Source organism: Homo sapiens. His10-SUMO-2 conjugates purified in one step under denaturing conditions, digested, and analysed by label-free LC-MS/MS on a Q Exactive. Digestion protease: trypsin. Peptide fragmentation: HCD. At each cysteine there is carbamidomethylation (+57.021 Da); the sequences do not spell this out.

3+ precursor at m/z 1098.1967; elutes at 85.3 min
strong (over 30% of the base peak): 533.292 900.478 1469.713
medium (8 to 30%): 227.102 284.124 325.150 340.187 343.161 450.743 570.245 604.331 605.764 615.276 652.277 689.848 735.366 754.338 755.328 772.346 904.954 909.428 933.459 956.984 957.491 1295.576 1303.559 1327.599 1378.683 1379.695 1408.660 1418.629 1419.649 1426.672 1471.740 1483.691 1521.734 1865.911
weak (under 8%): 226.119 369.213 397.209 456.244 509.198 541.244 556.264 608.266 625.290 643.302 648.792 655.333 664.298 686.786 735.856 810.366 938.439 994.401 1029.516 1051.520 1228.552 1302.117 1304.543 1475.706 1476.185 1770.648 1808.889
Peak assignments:
ion	m/z
int PQ	226.119
int EP	227.102
int GPE	284.124
int PEL	340.187
int GPEL	397.209
y9++	450.743
y5+	533.292
int PETEV	556.264
y6+	604.331
b6-H2O+	625.290
b6+	643.302
int PETEVV	655.333
y14++	735.366
b7-H2O+	754.338
b7+	772.346
y9+	900.478
y17++	904.954
y18++	933.459
y10+	1029.516
b12+	1327.599
b13-H2O+	1408.660
b13+	1426.672
y14+	1469.713
b14+	1483.691
y17+	1808.889
y18+	1865.911
Ranked matches:
- QQDATVEPETEVVGPELPDDLEPQAAPTSTK isolated at M+1, 90%
PTMs: none
Elemental formula: C140H223N35O56
Theoretical neutral mass: 3290.5678 Da
Intensity explained: 57%
Bonds covered: 10 of 30
Species: Homo sapiens
Precursor neutral mass: 3291.568 Da (M+1 peak)